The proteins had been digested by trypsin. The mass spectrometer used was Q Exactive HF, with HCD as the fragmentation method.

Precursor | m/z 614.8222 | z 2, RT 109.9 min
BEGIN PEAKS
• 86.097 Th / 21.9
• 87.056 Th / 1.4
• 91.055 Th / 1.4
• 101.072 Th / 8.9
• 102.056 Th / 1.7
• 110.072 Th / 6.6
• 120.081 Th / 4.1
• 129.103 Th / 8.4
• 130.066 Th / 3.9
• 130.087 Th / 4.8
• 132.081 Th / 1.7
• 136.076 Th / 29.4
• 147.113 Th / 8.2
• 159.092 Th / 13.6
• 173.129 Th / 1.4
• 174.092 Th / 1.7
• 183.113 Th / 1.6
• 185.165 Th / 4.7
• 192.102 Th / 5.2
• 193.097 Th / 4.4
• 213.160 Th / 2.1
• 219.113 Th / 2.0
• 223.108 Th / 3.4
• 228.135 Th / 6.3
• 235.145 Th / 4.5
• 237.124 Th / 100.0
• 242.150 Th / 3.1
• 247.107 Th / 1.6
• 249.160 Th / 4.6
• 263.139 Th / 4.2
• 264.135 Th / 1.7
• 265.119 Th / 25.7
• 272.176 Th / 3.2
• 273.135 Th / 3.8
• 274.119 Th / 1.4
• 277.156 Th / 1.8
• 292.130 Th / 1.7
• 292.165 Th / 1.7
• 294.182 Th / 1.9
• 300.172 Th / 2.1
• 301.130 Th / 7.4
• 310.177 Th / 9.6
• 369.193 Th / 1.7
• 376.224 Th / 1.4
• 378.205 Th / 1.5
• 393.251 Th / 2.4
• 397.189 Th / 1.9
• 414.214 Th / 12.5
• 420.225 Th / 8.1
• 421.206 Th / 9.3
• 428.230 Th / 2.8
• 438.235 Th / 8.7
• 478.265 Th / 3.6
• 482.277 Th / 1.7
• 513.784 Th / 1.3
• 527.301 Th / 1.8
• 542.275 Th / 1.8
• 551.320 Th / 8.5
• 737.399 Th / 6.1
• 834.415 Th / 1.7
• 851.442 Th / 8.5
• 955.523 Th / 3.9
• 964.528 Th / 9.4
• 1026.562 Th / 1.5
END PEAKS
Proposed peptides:
  TYLNWYLQK: fairly high
  TYLNWLYQK: very low
Chemical formula: C60H85N13O15
Calculated monoisotopic mass: 1227.6288 Da
Precursor error: +0.8 ppm
Share of listed intensity explained: 70%
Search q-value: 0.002
Observed mass: 1227.630 Da
Order not fixed by the main ion series: T1-Y2, Y6-Q8
Identified fragments (first sequence): {"y1": 147.113, "y4": 551.320, "y5": 737.399, "y6": 851.442, "y7": 964.528, "b2": 265.119, "b3": 378.205, "y1-H2O": 129.103, "y1-NH3": 130.087, "y6-NH3": 834.415, "b2-H2O": 247.107, "a2": 237.124, "internal-LN": 228.135, "internal-LQ": 242.150, "internal-YL-CO": 249.160, "internal-NW-CO": 273.135, "internal-YL": 277.156, "internal-NW": 301.130, "internal-LNW": 414.214, "immonium L/I": 86.097, "immonium N": 87.056, "immonium Q": 101.072, "immonium Y": 136.076, "immonium W": 159.092}